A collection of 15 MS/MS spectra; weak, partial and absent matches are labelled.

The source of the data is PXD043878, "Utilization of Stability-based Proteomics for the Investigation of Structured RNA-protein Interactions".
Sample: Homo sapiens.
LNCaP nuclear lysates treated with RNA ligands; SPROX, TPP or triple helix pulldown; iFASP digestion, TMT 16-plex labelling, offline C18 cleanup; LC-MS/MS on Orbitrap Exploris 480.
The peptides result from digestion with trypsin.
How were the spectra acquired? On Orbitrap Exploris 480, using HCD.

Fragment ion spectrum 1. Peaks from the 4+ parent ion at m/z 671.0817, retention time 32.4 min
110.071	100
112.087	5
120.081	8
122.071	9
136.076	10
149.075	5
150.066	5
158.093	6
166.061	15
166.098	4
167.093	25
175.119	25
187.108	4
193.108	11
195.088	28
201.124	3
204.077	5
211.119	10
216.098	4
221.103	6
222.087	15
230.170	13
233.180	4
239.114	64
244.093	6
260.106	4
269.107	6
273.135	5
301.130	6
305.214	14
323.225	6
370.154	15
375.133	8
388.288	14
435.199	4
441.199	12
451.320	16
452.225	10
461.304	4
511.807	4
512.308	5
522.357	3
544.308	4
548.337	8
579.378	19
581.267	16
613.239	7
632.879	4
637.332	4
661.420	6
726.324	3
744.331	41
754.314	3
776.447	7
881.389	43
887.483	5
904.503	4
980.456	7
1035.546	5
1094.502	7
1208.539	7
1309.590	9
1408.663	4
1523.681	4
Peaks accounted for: 175.119 [y1], 452.225 [y3], 581.267 [y4], 744.331 [y5], 881.389 [y6], 441.199 [y6(2+)], 980.456 [y7], 1094.502 [y8], 1208.539 [y9], 1309.590 [y10], 1408.663 [y11], 1523.681 [y12], 239.114 [b2], 370.154 [b3], 613.239 [b5], 726.324 [b6], 637.332 [b8(2+)], 158.093 [y1-NH3], 435.199 [y3-NH3], 221.103 [b2-H2O], 211.119 [a2], 201.124 [internal VT], 216.098 [internal TN], 244.093 [internal QD], 260.106 [internal MQ], 269.107 [internal HM], 273.135 [internal HY-CO], 301.130 [internal HY], 375.133 [internal MQD], 548.337 [internal K(tmtpro)D], 661.420 [internal DLK(tmtpro)], 776.447 [internal DLK(tmtpro)D], 110.071 [H immonium], 112.087 [R-NH3 immonium], 136.076 [Y immonium], 305.214 [tag ion]
What it could be:
- THMQDLK(tmtpro)DVTNNVHYENYR (99%)
Error: -0.4 ppm
Residues the ladder does not order: T1-H2, Q4-D5, N17-Y18

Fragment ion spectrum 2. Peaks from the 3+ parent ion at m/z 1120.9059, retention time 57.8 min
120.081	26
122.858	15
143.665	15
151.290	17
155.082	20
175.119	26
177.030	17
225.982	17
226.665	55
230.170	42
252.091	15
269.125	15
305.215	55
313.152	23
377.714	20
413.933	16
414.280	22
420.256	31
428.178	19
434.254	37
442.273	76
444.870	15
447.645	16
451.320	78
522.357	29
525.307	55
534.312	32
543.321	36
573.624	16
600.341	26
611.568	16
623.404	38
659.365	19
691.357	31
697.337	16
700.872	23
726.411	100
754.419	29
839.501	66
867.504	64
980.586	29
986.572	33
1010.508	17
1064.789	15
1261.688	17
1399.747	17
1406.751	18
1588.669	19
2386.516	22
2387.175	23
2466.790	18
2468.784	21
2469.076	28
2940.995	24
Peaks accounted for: 451.320 [y1], 522.357 [y2], 623.404 [y3], 726.411 [y4], 839.501 [y5], 420.256 [y5(2+)], 986.572 [y6], 1261.688 [y8], 442.273 [b1], 543.321 [b2], 600.341 [b3], 754.419 [b5], 377.714 [b5(2+)], 867.504 [b6], 434.254 [b6(2+)], 980.586 [b7], 534.312 [b8(2+)], 1399.747 [b11], 525.307 [b2-H2O], 691.357 [b11-H2O(2+)], 414.280 [a1], 155.082 [internal GP], 269.125 [internal GPN], 313.152 [internal PNT], 428.178 [internal PNTN(deam)], 120.081 [F immonium], 305.215 [tag ion]
What it could be:
- (tmtpro)-HTGPGILSM(ox)ANAGPNTN(deam)GSQFFICTAK(tmtpro) isolated at M+1 (40%)
- (tmtpro)-HTGPGILSM(ox)AN(deam)AGPNTNGSQFFICTAK(tmtpro) isolated at M+1 (20%)
- (tmtpro)-HTGPGILSM(ox)ANAGPNTNGSQFFICTAK(tmtpro) isolated at M+2 (15%)
- (tmtpro)-HTGPGILSM(ox)ANAGPN(deam)TNGSQFFICTAK(tmtpro) isolated at M+1 (10%)
The 1 Da shift has two readings: isotope or deamidation.

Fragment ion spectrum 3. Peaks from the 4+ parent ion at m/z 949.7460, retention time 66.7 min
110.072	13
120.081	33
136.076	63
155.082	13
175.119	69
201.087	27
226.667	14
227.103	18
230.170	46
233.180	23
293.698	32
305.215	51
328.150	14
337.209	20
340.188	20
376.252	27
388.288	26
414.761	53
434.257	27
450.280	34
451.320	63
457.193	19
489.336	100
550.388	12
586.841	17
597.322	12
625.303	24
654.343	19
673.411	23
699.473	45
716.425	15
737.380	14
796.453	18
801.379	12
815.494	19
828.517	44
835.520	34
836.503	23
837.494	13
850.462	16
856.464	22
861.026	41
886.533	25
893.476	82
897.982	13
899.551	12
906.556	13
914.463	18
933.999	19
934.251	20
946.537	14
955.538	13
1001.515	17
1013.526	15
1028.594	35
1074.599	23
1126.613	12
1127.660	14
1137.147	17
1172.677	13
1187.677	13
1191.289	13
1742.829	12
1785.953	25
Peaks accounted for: 175.119 [y1], 673.411 [y6], 337.209 [y6(2+)], 1172.677 [y11], 586.841 [y11(2+)], 1785.953 [y17], 893.476 [y17(2+)], 1001.515 [y19(2+)], 850.462 [y21(3+)], 434.257 [b1], 597.322 [b2], 654.343 [b3], 801.379 [b4], 914.463 [b5], 897.982 [b10(2+)], 856.464 [y8-NH3], 955.538 [y9-NH3], 737.380 [b4-CH4SO], 1013.526 [b6-CH4SO], 1126.613 [b7-CH4SO], 136.076 [Y immonium], 305.215 [tag ion]
What it could be:
- (tmtpro)-EYGM(ox)IYLGK(tmtpro)DTN(deam)GENIAESLVAEGLATRR (90%)
Error: -2.6 ppm
Residues the ladder does not order: Y6-G8, K9-D10, T11-N12, G13-E18, S19-E23, G24-R28

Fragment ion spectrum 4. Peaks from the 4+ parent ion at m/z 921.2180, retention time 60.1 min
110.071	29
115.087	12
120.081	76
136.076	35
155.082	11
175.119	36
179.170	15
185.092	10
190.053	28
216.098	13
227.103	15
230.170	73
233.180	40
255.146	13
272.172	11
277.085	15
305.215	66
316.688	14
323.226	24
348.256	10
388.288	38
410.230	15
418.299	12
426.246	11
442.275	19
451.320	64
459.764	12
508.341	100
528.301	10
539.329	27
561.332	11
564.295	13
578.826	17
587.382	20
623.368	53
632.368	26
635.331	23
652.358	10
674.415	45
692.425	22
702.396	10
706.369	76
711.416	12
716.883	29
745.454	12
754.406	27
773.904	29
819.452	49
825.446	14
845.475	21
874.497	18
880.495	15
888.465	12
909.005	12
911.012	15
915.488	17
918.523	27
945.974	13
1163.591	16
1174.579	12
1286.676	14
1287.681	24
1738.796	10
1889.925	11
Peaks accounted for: 451.320 [y1], 508.341 [y2], 623.368 [y3], 754.406 [y4], 825.446 [y5], 528.301 [b7(2+)], 578.826 [b8(2+)], 652.358 [b9(2+)], 716.883 [b10(2+)], 773.904 [b11(2+)], 1889.925 [b14], 888.465 [y11-NH3(2+)], 945.974 [y12-NH3(2+)], 1286.676 [b9-NH3], 120.081 [F immonium], 305.215 [tag ion]
What it could be:
- (tmtpro)-SRGFGFVTFENIDDAK(tmtpro)DAMM(ox)AMN(deam)GK(tmtpro) (50%)
- (tmtpro)-SRGFGFVTFENIDDAK(tmtpro)DAM(ox)MAMN(deam)GK(tmtpro) (50%)
The peaks do not settle the modification site.

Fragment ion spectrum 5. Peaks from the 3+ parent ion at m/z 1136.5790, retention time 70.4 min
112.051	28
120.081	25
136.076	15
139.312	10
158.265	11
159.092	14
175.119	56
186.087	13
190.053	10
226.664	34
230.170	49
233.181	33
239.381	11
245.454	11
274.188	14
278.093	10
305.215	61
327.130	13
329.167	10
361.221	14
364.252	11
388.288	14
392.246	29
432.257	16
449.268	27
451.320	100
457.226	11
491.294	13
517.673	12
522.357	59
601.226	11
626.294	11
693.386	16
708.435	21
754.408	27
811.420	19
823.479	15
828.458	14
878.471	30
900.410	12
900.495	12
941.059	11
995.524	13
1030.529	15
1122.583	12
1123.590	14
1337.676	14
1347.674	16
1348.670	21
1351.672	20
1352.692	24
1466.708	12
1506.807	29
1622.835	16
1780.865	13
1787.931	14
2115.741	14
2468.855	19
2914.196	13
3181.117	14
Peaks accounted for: 451.320 [y1], 522.357 [y2], 708.435 [y3], 1122.583 [y8], 1337.676 [y10], 392.246 [b1], 449.268 [b2], 693.386 [b4], 878.471 [b6], 1506.807 [b11], 1622.835 [y13-H2O], 364.252 [a1], 186.087 [internal GAG], 327.130 [internal PDN], 120.081 [F immonium], 159.092 [W immonium], 305.215 [tag ion], 1123.590 [y8 isotope]
What it could be:
- (tmtpro)-SGPFGQIFRPDNFVFGQSGAGNN(deam)WAK(tmtpro) (45%)
- (tmtpro)-SGPFGQIFRPDNFVFGQSGAGN(deam)NWAK(tmtpro) (20%)
- (tmtpro)-SGPFGQIFRPDN(deam)FVFGQSGAGNNWAK(tmtpro) (20%)
The peaks do not settle the modification site.

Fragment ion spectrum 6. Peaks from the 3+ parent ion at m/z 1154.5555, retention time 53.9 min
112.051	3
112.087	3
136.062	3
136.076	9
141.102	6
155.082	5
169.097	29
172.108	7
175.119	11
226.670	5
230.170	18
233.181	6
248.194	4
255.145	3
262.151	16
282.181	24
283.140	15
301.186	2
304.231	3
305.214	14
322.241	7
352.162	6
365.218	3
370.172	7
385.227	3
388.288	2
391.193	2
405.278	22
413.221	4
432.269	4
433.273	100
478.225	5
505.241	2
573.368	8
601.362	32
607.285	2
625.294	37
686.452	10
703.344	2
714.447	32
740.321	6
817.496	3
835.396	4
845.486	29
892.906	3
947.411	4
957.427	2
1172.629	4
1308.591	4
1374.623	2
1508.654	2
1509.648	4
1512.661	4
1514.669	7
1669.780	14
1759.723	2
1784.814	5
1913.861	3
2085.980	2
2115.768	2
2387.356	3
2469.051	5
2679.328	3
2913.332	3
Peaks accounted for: 175.119 [y1], 262.151 [y2], 391.193 [y3], 478.225 [y4], 625.294 [y5], 740.321 [y6], 1172.629 [y7], 1669.780 [y12], 835.396 [y12(2+)], 1784.814 [y13], 892.906 [y13(2+)], 1913.861 [y14], 957.427 [y14(2+)], 1308.591 [y21(2+)], 433.273 [b1], 601.362 [b3], 714.447 [b4], 845.486 [b5], 607.285 [y5-H2O], 703.344 [y9-NH3(2+)], 2913.332 [y24-H2O], 405.278 [a1], 573.368 [a3], 686.452 [a4], 817.496 [a5], 141.102 [internal PA-CO], 155.082 [internal PG], 169.097 [internal PA], 282.181 [internal PAI], 283.140 [internal PGQ], 370.172 [internal PGQS], 413.221 [internal PAIM], 112.087 [R-NH3 immonium], 136.076 [Y immonium], 305.214 [tag ion]
What it could be:
- (tmtpro)-QPAIMPGQSYGLEDGSCSYK(tmtpro)DFSESR isolated at M+1 (98%)
Residues the ladder does not order: P2-A3, P6-L12, G15-Y19

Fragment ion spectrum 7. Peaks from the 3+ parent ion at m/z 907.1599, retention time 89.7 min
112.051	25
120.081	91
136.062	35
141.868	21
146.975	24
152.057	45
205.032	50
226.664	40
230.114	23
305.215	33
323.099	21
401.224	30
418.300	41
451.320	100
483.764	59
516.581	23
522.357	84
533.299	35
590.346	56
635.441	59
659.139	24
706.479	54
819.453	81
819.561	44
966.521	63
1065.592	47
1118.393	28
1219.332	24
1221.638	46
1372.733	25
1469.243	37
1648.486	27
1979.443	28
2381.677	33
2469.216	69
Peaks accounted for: 451.320 [y1], 522.357 [y2], 635.441 [y3], 706.479 [y4], 819.561 [y5], 590.346 [b3], 819.453 [b5], 966.521 [b6], 1065.592 [b7], 1221.638 [b9-H2O], 230.114 [internal TQ], 120.081 [F immonium], 305.215 [tag ion]
What it could be:
- (tmtpro)-N(deam)AVTQFVSSMSASADVLALAK(tmtpro) (85%)
Error: -6.6 ppm
Residues the ladder does not order: N1-V3, T4-Q5, S8-V16

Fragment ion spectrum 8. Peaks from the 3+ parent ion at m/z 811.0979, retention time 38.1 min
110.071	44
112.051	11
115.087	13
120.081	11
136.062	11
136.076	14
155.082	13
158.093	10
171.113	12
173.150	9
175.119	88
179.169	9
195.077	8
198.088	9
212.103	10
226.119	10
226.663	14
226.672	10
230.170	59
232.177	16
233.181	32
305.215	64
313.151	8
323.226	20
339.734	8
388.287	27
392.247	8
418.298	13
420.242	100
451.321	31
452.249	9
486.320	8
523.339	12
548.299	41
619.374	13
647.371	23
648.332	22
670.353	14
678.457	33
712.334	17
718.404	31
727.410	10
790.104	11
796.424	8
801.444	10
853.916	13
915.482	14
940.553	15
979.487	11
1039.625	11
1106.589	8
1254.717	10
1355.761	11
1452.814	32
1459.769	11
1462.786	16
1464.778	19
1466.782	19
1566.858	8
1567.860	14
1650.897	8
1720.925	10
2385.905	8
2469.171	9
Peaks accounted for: 175.119 [y1], 678.457 [y3], 339.734 [y3(2+)], 940.553 [y5], 1039.625 [y6], 1254.717 [y8], 1355.761 [y9], 1452.814 [y10], 1566.858 [y11], 420.242 [b1], 548.299 [b2], 647.371 [b3], 718.404 [b4], 979.487 [b6], 158.093 [y1-NH3], 1720.925 [y13-CH4SO], 801.444 [b5-CH4SO], 915.482 [b6-CH4SO], 392.247 [a1], 619.374 [a3], 313.151 [internal NPT], 120.081 [F immonium], 305.215 [tag ion], 1567.860 [y11 isotope]
What it could be:
- (tmtpro)-N(deam)QVAM(ox)NPTNTVFDAK(tmtpro)R (99%)
Error: -4.3 ppm
Residues the ladder does not order: N9-T10, F12-D13, A14-K15

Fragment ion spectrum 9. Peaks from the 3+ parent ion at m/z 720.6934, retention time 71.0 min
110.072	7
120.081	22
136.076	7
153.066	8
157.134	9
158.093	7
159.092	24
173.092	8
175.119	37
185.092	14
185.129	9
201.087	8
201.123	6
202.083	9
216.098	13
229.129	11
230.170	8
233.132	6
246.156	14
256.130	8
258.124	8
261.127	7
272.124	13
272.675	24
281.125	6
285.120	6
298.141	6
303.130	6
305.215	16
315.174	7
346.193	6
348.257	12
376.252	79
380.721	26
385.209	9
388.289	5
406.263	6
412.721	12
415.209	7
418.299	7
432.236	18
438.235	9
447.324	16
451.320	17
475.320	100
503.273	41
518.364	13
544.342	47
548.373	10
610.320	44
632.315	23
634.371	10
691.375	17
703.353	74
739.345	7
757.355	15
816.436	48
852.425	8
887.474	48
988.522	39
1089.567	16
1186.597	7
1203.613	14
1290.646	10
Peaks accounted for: 175.119 [y1], 246.156 [y2], 432.236 [y3], 503.273 [y4], 632.315 [y5], 703.353 [y6], 816.436 [y7], 887.474 [y8], 988.522 [y9], 1089.567 [y10], 1203.613 [y11], 1290.646 [y12], 376.252 [b1], 475.320 [b2], 610.320 [b3], 757.355 [b4], 158.093 [y1-NH3], 229.129 [y2-NH3], 415.209 [y3-NH3], 1186.597 [y11-NH3], 739.345 [b4-H2O], 852.425 [b5-H2O], 348.257 [a1], 447.324 [a2], 157.134 [internal AI-CO], 173.092 [internal TA], 185.129 [internal AI], 201.087 [internal AE], 201.123 [internal LS], 202.083 [internal SN], 216.098 [internal NT], 233.132 [internal M(ox)L-CO], 258.124 [internal AW], 261.127 [internal M(ox)L], 272.124 [internal AEA], 285.120 [internal SNT-H2O], 303.130 [internal SNT], 385.209 [internal AIAE], 159.092 [W immonium], 305.215 [tag ion]
What it could be:
- (tmtpro)-AVC(diox)M(ox)LSNTTAIAEAWAR (90%)
Error: -4.3 ppm
Residues the ladder does not order: none

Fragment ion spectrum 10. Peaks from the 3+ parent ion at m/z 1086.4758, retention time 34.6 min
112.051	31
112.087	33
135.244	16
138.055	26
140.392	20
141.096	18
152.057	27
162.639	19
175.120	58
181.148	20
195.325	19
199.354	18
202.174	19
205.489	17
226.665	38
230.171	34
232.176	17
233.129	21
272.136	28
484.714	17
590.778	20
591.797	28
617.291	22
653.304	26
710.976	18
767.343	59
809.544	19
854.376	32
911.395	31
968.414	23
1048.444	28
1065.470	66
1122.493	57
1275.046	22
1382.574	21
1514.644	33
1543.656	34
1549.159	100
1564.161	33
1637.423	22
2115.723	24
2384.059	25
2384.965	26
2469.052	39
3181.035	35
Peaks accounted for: 175.120 [y1], 653.304 [y7], 767.343 [y9], 854.376 [y10], 911.395 [y11], 968.414 [y12], 484.714 [y12(2+)], 1065.470 [y13], 1122.493 [y14], 591.797 [b9(2+)], 272.136 [y3-NH3], 1048.444 [y13-NH3], 1382.574 [y16-NH3], 112.087 [R-NH3 immonium]
What it could be:
- (tmtpro)-SGNFGGSRN(deam)MGGPYGGGNYGPGGSGGSGGYGGR (65%)
- (tmtpro)-SGN(deam)FGGSRNMGGPYGGGNYGPGGSGGSGGYGGR (25%)

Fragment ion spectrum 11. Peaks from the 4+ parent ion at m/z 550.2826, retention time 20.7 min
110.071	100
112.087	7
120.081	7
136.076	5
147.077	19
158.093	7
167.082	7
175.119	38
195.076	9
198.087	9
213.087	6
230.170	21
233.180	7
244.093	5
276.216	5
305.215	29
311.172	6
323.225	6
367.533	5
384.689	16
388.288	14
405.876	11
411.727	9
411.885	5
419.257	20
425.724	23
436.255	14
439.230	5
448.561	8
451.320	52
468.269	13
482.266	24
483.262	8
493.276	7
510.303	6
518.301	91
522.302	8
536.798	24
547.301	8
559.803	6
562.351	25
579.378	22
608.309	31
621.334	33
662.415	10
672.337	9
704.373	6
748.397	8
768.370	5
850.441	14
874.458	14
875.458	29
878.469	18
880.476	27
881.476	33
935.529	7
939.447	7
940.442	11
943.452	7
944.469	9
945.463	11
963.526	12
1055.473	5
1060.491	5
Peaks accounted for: 451.320 [y1], 579.378 [y2], 850.441 [b4], 425.724 [b4(2+)], 963.526 [b5], 482.266 [b5(2+)], 367.533 [b6(3+)], 608.309 [b7(2+)], 405.876 [b7(3+)], 672.337 [b8(2+)], 448.561 [b8(3+)], 562.351 [y2-NH3], 662.415 [y3-CH4SO], 704.373 [b3-NH3], 935.529 [a5], 110.071 [H immonium], 112.087 [R-NH3 immonium], 305.215 [tag ion]
What it could be:
- (tmtpro)-RMEELHN(deam)QEM(ox)QK(tmtpro) (95%)
Error: -4.7 ppm
Residues the ladder does not order: R1-E4, E9-M10

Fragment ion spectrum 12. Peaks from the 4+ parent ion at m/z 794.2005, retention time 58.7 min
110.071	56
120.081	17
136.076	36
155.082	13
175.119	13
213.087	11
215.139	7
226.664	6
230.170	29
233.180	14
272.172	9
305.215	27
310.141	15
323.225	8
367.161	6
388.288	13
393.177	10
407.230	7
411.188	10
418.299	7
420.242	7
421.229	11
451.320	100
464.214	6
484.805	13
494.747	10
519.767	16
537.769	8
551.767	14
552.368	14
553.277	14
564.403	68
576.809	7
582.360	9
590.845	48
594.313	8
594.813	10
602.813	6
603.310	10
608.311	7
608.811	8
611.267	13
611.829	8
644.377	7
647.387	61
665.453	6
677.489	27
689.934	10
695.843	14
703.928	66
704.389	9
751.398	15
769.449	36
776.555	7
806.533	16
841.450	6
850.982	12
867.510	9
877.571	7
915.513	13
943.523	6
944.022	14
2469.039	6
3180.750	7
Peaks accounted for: 451.320 [y1], 564.403 [y2], 677.489 [y3], 806.533 [y4], 877.571 [y5], 644.377 [y9(2+)], 484.805 [b4(2+)], 590.845 [b6(2+)], 647.387 [b7(2+)], 703.928 [b8(2+)], 769.449 [b9(2+)], 850.982 [b10(2+)], 943.523 [b12(2+)], 155.082 [internal GP], 213.087 [internal PD], 310.141 [internal PPD], 367.161 [internal GPPD], 411.188 [internal PPDT], 611.267 [internal PPDTAE], 136.076 [Y immonium], 305.215 [tag ion], 944.022 [b12(2+) isotope]
What it could be:
- (tmtpro)-GSK(tmtpro)SPDLLMYQGPPDTAEIIK(tmtpro) isolated at M+1 (95%)
Residues the ladder does not order: G1-S4, P5-D6, Q11-G12, P13-T16

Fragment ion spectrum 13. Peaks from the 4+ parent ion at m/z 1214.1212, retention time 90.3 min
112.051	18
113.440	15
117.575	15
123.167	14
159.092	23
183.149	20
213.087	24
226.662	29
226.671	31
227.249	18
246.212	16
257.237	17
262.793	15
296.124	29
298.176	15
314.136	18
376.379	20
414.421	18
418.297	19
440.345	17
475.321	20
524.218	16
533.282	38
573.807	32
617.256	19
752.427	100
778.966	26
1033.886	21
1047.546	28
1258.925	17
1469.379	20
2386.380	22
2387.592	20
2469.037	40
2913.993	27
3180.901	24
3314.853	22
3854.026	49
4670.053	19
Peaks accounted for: 778.966 [y7(2+)], 418.297 [b1], 475.321 [b2], 752.427 [b4], 1047.546 [b7-H2O], 296.124 [internal PDT-H2O], 298.176 [internal PIS], 314.136 [internal PDT], 159.092 [W immonium]
What it could be:
- (tmtpro)-IGYNPDTVAFVPISGWN(deam)GDNMLEPSANMPWFK(tmtpro)GWK(tmtpro) isolated at M+1 (40%)
- (tmtpro)-IGYNPDTVAFVPISGWNGDNMLEPSANMPWFK(tmtpro)GWK(tmtpro) isolated at M+2 (5%)
- (tmtpro)-IGYNPDTVAFVPISGWNGDN(deam)MLEPSANMPWFK(tmtpro)GWK(tmtpro) isolated at M+1 (5%)
- (tmtpro)-IGYNPDTVAFVPISGWNGDNMLEPSAN(deam)MPWFK(tmtpro)GWK(tmtpro) isolated at M+1 (5%)
The 1 Da shift has two readings: isotope or deamidation.

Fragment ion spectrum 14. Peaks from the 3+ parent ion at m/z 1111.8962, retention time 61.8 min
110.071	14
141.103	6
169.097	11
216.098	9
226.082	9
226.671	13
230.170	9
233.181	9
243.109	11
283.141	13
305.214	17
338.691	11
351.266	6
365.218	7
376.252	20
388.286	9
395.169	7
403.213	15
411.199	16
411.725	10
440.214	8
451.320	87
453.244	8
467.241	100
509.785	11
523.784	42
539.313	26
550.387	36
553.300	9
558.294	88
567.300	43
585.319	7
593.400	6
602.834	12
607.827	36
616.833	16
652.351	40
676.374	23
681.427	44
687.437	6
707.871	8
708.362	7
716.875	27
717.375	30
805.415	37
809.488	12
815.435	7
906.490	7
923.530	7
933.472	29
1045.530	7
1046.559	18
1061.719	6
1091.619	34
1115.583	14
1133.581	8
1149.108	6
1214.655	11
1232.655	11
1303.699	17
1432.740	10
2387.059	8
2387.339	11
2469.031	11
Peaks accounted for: 451.320 [y1], 550.387 [y2], 681.427 [y3], 809.488 [y4], 923.530 [y5], 376.252 [b1], 539.313 [b2], 676.374 [b3], 338.691 [b3(2+)], 805.415 [b4], 403.213 [b4(2+)], 933.472 [b5], 467.241 [b5(2+)], 1046.559 [b6], 523.784 [b6(2+)], 216.098 [internal TN], 243.109 [internal NQ], 395.169 [internal HEQ], 110.071 [H immonium], 305.214 [tag ion]
What it could be:
- (tmtpro)-AYHEQLTVAEITNACFEP(ox)ANQMVK(tmtpro) isolated at M+2 (90%)
Residues the ladder does not order: T7-A19

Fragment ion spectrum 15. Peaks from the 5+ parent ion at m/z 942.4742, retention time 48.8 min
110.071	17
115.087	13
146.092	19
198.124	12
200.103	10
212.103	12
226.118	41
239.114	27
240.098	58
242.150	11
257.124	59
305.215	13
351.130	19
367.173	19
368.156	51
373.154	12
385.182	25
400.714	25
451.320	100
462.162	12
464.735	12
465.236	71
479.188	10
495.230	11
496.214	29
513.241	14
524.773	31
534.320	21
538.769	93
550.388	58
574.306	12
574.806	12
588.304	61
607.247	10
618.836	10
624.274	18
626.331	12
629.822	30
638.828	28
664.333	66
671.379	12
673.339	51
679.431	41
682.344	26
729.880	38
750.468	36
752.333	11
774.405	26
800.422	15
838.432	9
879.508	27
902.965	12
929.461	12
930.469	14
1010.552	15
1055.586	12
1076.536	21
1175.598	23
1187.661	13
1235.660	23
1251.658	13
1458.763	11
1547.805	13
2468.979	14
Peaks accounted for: 451.320 [y1], 550.388 [y2], 679.431 [y3], 750.468 [y4], 879.508 [y5], 1010.552 [y6], 1235.660 [y8], 534.320 [b2], 671.379 [b3], 800.422 [b4], 400.714 [b4(2+)], 929.461 [b5], 465.236 [b5(2+)], 1076.536 [b6], 538.769 [b6(2+)], 1175.598 [b7], 588.304 [b7(2+)], 638.828 [b8(2+)], 682.344 [b9(2+)], 1547.805 [b11], 774.405 [b11(2+)], 838.432 [b12(2+)], 629.822 [b8-H2O(2+)], 673.339 [b9-H2O(2+)], 1458.763 [b10-H2O], 729.880 [b10-H2O(2+)], 198.124 [internal PQ-CO], 200.103 [internal AQ], 226.118 [internal PQ], 242.150 [internal QL], 257.124 [internal QQ], 373.154 [internal QM(ox)P], 385.182 [internal QQQ], 513.241 [internal QQQQ], 110.071 [H immonium], 305.215 [tag ion], 930.469 [b5 isotope]
What it could be:
- (tmtpro)-TQHEEFVTSLAQQQQQQQQQQQQLQM(ox)PQMEAEVK(tmtpro) isolated at M+1 (50%)
- (tmtpro)-TQHEEFVTSLAQQQQQQQQQQQQLQMPQM(ox)EAEVK(tmtpro) isolated at M+1 (25%)
- (tmtpro)-TQHEEFVTSLAQQ(deam)QQQQQQQQQQLQM(ox)PQMEAEVK(tmtpro) (5%)